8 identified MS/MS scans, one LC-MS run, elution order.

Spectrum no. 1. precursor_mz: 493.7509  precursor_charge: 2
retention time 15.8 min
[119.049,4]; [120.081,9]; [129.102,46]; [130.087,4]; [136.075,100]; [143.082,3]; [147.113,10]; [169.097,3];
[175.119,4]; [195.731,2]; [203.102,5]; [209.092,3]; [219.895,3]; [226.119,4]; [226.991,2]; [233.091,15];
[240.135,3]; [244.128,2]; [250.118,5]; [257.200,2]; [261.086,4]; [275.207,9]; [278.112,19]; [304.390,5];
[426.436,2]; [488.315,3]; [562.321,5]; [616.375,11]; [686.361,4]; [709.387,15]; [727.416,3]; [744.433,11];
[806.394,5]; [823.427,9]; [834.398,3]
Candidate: YNFGTEKK - near certain
Modified residues: none; Bond coverage: 5 of 7; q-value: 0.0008
Annotation:
[119.049,4] "n/a"; [120.081,9] "imm(F)"; [129.102,46] "y1-H2O"; [130.087,4] "y1-NH3"; [136.075,100] "imm(Y)"; [143.082,3] "n/a"; [147.113,10] "y1"; [169.097,3] "n/a";
[175.119,4] "n/a"; [195.731,2] "n/a"; [203.102,5] "n/a"; [209.092,3] "n/a"; [219.895,3] "n/a"; [226.119,4] "n/a"; [226.991,2] "n/a"; [233.091,15] "n/a";
[240.135,3] "n/a"; [244.128,2] "n/a"; [250.118,5] "a2"; [257.200,2] "n/a"; [261.086,4] "b2-NH3"; [275.207,9] "y2"; [278.112,19] "b2"; [304.390,5] "n/a";
[426.436,2] "n/a"; [488.315,3] "n/a"; [562.321,5] "y5"; [616.375,11] "n/a"; [686.361,4] "n/a"; [709.387,15] "y6"; [727.416,3] "n/a"; [744.433,11] "n/a";
[806.394,5] "y7-NH3"; [823.427,9] "y7"; [834.398,3] "n/a"

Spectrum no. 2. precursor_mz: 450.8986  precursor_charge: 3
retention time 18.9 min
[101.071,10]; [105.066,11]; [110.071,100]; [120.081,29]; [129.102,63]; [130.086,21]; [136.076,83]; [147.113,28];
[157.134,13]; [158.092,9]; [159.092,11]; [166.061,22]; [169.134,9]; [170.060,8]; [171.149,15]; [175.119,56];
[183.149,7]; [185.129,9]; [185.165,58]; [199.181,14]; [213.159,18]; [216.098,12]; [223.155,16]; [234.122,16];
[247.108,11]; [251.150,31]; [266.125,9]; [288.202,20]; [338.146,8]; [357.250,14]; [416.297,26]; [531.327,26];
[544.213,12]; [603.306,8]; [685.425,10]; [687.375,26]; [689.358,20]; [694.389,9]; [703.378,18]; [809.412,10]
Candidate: LHQYDYDKIR - near certain
Modified residues: none; Bond coverage: 7 of 9; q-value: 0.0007
Annotation:
[101.071,10] "imm(Q)"; [105.066,11] "n/a"; [110.071,100] "imm(H)"; [120.081,29] "n/a"; [129.102,63] "n/a"; [130.086,21] "n/a"; [136.076,83] "imm(Y)"; [147.113,28] "n/a";
[157.134,13] "n/a"; [158.092,9] "y1-NH3"; [159.092,11] "n/a"; [166.061,22] "n/a"; [169.134,9] "n/a"; [170.060,8] "n/a"; [171.149,15] "n/a"; [175.119,56] "y1";
[183.149,7] "n/a"; [185.129,9] "n/a"; [185.165,58] "n/a"; [199.181,14] "n/a"; [213.159,18] "n/a"; [216.098,12] "n/a"; [223.155,16] "a2"; [234.122,16] "n/a";
[247.108,11] "n/a"; [251.150,31] "b2"; [266.125,9] "int HQ"; [288.202,20] "y2"; [338.146,8] "n/a"; [357.250,14] "n/a"; [416.297,26] "y3"; [531.327,26] "y4";
[544.213,12] "int HQYD"; [603.306,8] "n/a"; [685.425,10] "n/a"; [687.375,26] "n/a"; [689.358,20] "n/a"; [694.389,9] "y5"; [703.378,18] "n/a"; [809.412,10] "y6"

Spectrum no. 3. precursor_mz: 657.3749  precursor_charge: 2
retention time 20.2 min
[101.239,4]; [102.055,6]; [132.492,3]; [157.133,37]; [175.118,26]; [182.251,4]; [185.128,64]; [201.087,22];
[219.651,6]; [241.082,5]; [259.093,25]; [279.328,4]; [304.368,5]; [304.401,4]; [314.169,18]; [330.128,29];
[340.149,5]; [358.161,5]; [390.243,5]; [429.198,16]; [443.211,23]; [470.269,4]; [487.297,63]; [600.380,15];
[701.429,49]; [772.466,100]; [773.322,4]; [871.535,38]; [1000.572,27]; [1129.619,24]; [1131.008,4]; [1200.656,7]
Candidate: IAEEVATIPSKR - near certain
Modified residues: none; Bond coverage: 10 of 11; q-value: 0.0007
Annotation:
[101.239,4] "n/a"; [102.055,6] "imm(E)"; [132.492,3] "n/a"; [157.133,37] "a2"; [175.118,26] "y1"; [182.251,4] "n/a"; [185.128,64] "b2"; [201.087,22] "int AE";
[219.651,6] "n/a"; [241.082,5] "int EE-H2O"; [259.093,25] "int EE"; [279.328,4] "n/a"; [304.368,5] "n/a"; [304.401,4] "n/a"; [314.169,18] "b3"; [330.128,29] "int AEE";
[340.149,5] "int EEV-H2O"; [358.161,5] "int EEV"; [390.243,5] "y3"; [429.198,16] "int AEEV"; [443.211,23] "b4"; [470.269,4] "y4-NH3"; [487.297,63] "y4"; [600.380,15] "y5";
[701.429,49] "y6"; [772.466,100] "y7"; [773.322,4] "n/a"; [871.535,38] "y8"; [1000.572,27] "y9"; [1129.619,24] "y10"; [1131.008,4] "n/a"; [1200.656,7] "y11"

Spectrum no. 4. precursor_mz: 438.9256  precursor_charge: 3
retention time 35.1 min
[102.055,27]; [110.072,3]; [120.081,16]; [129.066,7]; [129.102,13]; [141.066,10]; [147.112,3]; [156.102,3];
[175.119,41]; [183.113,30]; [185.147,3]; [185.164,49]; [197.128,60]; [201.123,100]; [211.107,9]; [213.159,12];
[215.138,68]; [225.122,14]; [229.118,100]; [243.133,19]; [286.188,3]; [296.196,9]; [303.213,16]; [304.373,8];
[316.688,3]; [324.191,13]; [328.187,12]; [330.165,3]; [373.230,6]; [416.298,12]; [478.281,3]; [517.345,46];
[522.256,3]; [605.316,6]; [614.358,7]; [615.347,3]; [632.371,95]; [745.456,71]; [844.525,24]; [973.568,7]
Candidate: ELVEVIDTLKR - near certain
Modified residues: none; Bond coverage: 9 of 10; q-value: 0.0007
Annotation:
[102.055,27] "a1"; [110.072,3] "n/a"; [120.081,16] "n/a"; [129.066,7] "n/a"; [129.102,13] "n/a"; [141.066,10] "n/a"; [147.112,3] "n/a"; [156.102,3] "n/a";
[175.119,41] "y1"; [183.113,30] "n/a"; [185.147,3] "n/a"; [185.164,49] "int LV-CO"; [197.128,60] "n/a"; [201.123,100] "int VE-CO"; [211.107,9] "int VE-H2O"; [213.159,12] "int LV";
[215.138,68] "a2"; [225.122,14] "b2-H2O"; [229.118,100] "int VE"; [243.133,19] "b2"; [286.188,3] "y2-NH3"; [296.196,9] "n/a"; [303.213,16] "y2"; [304.373,8] "n/a";
[316.688,3] "y5++"; [324.191,13] "b3-H2O"; [328.187,12] "int VEV"; [330.165,3] "int IDT"; [373.230,6] "y6++"; [416.298,12] "y3"; [478.281,3] "y8-H2O++"; [517.345,46] "y4";
[522.256,3] "n/a"; [605.316,6] "n/a"; [614.358,7] "y5-H2O"; [615.347,3] "y5-NH3"; [632.371,95] "y5"; [745.456,71] "y6"; [844.525,24] "y7"; [973.568,7] "y8"

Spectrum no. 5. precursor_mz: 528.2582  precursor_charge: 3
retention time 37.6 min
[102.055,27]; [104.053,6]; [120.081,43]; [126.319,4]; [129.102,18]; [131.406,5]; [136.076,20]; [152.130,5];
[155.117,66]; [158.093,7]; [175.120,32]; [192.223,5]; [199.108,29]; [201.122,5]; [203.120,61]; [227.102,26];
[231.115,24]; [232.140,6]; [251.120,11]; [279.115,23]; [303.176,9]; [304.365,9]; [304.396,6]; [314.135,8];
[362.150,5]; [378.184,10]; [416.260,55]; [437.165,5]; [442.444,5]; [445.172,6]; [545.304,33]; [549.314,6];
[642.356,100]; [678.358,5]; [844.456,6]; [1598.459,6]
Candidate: VMFMTETTPELAGR - near certain
Modified residues: none; Bond coverage: 9 of 13; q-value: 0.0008
Annotation:
[102.055,27] "imm(E)"; [104.053,6] "imm(M)"; [120.081,43] "imm(F)"; [126.319,4] "n/a"; [129.102,18] "n/a"; [131.406,5] "n/a"; [136.076,20] "n/a"; [152.130,5] "n/a";
[155.117,66] "n/a"; [158.093,7] "y1-NH3"; [175.120,32] "y1"; [192.223,5] "n/a"; [199.108,29] "int TP"; [201.122,5] "n/a"; [203.120,61] "a2"; [227.102,26] "int PE";
[231.115,24] "b2"; [232.140,6] "y2"; [251.120,11] "int MF-CO"; [279.115,23] "int MF"; [303.176,9] "y3"; [304.365,9] "n/a"; [304.396,6] "n/a"; [314.135,8] "n/a";
[362.150,5] "n/a"; [378.184,10] "b3"; [416.260,55] "y4"; [437.165,5] "n/a"; [442.444,5] "n/a"; [445.172,6] "n/a"; [545.304,33] "y5"; [549.314,6] "n/a";
[642.356,100] "y6"; [678.358,5] "n/a"; [844.456,6] "y8"; [1598.459,6] "n/a"

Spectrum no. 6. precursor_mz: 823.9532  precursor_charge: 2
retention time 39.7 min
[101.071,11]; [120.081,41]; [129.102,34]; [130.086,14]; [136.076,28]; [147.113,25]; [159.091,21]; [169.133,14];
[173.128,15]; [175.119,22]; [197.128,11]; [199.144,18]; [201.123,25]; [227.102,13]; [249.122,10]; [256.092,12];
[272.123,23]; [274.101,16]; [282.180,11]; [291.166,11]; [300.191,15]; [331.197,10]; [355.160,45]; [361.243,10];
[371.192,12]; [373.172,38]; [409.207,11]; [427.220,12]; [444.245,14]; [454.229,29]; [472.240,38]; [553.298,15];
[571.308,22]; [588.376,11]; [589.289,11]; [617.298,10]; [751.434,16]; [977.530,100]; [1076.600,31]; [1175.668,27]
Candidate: VGDTVVVPEYGGITLK - near certain
Modified residues: none; Bond coverage: 9 of 15; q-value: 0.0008
Annotation:
[101.071,11] "n/a"; [120.081,41] "n/a"; [129.102,34] "a2"; [130.086,14] "y1-NH3"; [136.076,28] "imm(Y)"; [147.113,25] "y1"; [159.091,21] "n/a"; [169.133,14] "int VP-CO";
[173.128,15] "int TV-CO"; [175.119,22] "n/a"; [197.128,11] "int VP"; [199.144,18] "int VV"; [201.123,25] "int TV"; [227.102,13] "int PE"; [249.122,10] "n/a"; [256.092,12] "int GDT-H2O";
[272.123,23] "b3"; [274.101,16] "int GDT"; [282.180,11] "int TVV-H2O"; [291.166,11] "n/a"; [300.191,15] "int TVV"; [331.197,10] "n/a"; [355.160,45] "b4-H2O"; [361.243,10] "y3";
[371.192,12] "n/a"; [373.172,38] "b4"; [409.207,11] "n/a"; [427.220,12] "n/a"; [444.245,14] "a5"; [454.229,29] "b5-H2O"; [472.240,38] "b5"; [553.298,15] "b6-H2O";
[571.308,22] "b6"; [588.376,11] "y6"; [589.289,11] "n/a"; [617.298,10] "n/a"; [751.434,16] "y7"; [977.530,100] "y9"; [1076.600,31] "y10"; [1175.668,27] "y11"

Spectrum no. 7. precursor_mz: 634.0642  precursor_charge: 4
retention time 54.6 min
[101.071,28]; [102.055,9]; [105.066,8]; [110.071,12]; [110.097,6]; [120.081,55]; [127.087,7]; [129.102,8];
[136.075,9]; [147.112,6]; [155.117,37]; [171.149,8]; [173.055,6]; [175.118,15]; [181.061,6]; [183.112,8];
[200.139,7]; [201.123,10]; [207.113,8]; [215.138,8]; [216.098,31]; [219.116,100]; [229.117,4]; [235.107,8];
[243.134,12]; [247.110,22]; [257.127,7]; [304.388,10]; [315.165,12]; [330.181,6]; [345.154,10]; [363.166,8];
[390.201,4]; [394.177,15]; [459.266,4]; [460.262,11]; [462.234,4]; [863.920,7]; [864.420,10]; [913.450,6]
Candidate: M[Oxidation]VFSQVVTDLEHLGSDLADRER - very likely
Modified residues: oxidation on M1; Bond coverage: 6 of 21; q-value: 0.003
Annotation:
[101.071,28] "imm(Q)"; [102.055,9] "imm(E)"; [105.066,8] "n/a"; [110.071,12] "imm(H)"; [110.097,6] "n/a"; [120.081,55] "imm(F)"; [127.087,7] "n/a"; [129.102,8] "n/a";
[136.075,9] "n/a"; [147.112,6] "n/a"; [155.117,37] "n/a"; [171.149,8] "n/a"; [173.055,6] "n/a"; [175.118,15] "y1"; [181.061,6] "n/a"; [183.112,8] "b2-CH4SO";
[200.139,7] "n/a"; [201.123,10] "int VT"; [207.113,8] "int FS-CO"; [215.138,8] "int LE-CO"; [216.098,31] "int SQ"; [219.116,100] "a2"; [229.117,4] "int DL"; [235.107,8] "int FS";
[243.134,12] "int LE"; [247.110,22] "b2"; [257.127,7] "n/a"; [304.388,10] "n/a"; [315.165,12] "int SQV"; [330.181,6] "b3-CH4SO"; [345.154,10] "int FSQ-H2O"; [363.166,8] "int FSQ";
[390.201,4] "n/a"; [394.177,15] "b3"; [459.266,4] "n/a"; [460.262,11] "y3"; [462.234,4] "int VFSQ"; [863.920,7] "y15++"; [864.420,10] "y15++ iso1"; [913.450,6] "y16++"

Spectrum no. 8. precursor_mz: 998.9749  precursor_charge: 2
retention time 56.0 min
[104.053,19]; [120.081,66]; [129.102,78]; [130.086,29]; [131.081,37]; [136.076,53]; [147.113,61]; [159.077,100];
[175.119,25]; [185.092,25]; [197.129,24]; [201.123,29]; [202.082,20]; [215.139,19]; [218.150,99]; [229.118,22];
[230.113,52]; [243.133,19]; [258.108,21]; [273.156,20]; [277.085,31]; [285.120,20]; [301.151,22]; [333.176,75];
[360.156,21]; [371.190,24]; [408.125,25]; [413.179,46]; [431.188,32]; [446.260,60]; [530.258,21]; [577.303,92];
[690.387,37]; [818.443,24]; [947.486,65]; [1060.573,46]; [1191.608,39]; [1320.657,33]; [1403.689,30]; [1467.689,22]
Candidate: SAASGGVM[Oxidation]EMIEQIMLDAK - near certain
Modified residues: oxidation on M8; Bond coverage: 15 of 18; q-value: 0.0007
Annotation:
[104.053,19] "imm(M)"; [120.081,66] "n/a"; [129.102,78] "y1-H2O"; [130.086,29] "y1-NH3"; [131.081,37] "a2"; [136.076,53] "n/a"; [147.113,61] "y1"; [159.077,100] "b2";
[175.119,25] "n/a"; [185.092,25] "n/a"; [197.129,24] "n/a"; [201.123,29] "y2-NH3"; [202.082,20] "int SGG"; [215.139,19] "int IE-CO"; [218.150,99] "y2"; [229.118,22] "int LD";
[230.113,52] "b3"; [243.133,19] "int IE"; [258.108,21] "int EQ"; [273.156,20] "n/a"; [277.085,31] "int M[Oxidation]E"; [285.120,20] "n/a"; [301.151,22] "int SGGV"; [333.176,75] "y3";
[360.156,21] "int MLD"; [371.190,24] "int IEQ"; [408.125,25] "int M[Oxidation]EM"; [413.179,46] "b6-H2O"; [431.188,32] "b6"; [446.260,60] "y4"; [530.258,21] "b7"; [577.303,92] "y5";
[690.387,37] "y6"; [818.443,24] "y7"; [947.486,65] "y8"; [1060.573,46] "y9"; [1191.608,39] "y10"; [1320.657,33] "y11"; [1403.689,30] "y12-CH4SO"; [1467.689,22] "y12"

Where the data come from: Derived from Prorocentrum donghaiense. Metaproteomic comparison of field-collected cells of the bloom-forming marine dinoflagellate Prorocentrum donghaiense at non-bloom, mid-bloom and late-bloom stages, asking how high biomass growth is sustained under low CO2 and inorganic nutrients. The deposited runs appear to be high-pH fractions of peptide samples. Trypsin digestion, Strata-X C18 desalting, high-pH reversed-phase fractionation into 10 fractions, each analysed twice by nano-LC-MS/MS on a Q Exactive HF, data-dependent top-30 acquisition, label-free. Experimental condition: material: cells (field phytoplankton); setting: coastal sea, dinoflagellate bloom area; extract: tryptic peptides, high-pH reversed-phase fraction. Protease for the digest: trypsin. The mass spectrometer used was Q Exactive HF, with HCD as the fragmentation method.